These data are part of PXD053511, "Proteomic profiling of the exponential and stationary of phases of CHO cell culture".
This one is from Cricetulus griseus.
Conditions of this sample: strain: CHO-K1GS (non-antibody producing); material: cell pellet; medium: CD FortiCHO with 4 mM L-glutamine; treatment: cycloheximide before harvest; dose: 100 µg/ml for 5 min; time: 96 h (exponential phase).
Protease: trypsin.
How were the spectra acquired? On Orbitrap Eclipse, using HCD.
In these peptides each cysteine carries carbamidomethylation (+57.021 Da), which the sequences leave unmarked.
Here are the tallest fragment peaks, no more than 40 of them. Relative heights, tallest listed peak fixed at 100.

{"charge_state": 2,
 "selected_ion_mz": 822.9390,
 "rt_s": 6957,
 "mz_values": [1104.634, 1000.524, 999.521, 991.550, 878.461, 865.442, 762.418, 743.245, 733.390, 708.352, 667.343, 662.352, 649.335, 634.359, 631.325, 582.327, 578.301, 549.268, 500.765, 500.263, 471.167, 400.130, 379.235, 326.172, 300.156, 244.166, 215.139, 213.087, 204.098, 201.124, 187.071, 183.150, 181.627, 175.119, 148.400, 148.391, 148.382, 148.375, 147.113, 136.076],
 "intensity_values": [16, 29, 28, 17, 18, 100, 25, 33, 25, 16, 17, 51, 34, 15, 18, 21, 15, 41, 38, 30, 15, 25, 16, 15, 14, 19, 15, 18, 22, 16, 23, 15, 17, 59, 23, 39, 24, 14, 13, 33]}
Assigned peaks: 204.098 y2 +AN, 582.327 y6, 865.442 y9 +PEG, 667.343 b6, 187.071 y2-NH3, 300.156 y3-NH3, 649.335 b6-H2O, 762.418 b7-H2O, 379.235 int(PPAI), 549.268 int(PEGPPA)
Peptide: TFFASLLPEGPPAIAN (0.90)
PTMs: none; Elemental formula: C78H117N17O22; Calculated monoisotopic mass: 1643.8559 Da; Matched intensity: 31%; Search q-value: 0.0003; Observed mass: 1643.863 Da; Order taken from the database: T1-L6, P8-G10, P11-I14, A15-N16
Probable second peptide in the scan: TNPDLLLAVFEDAVK, 2+, precursor 822.95. Ions: 147.113 y1, 708.352 y6, 878.461 y8, 991.550 y9, 1104.634 y10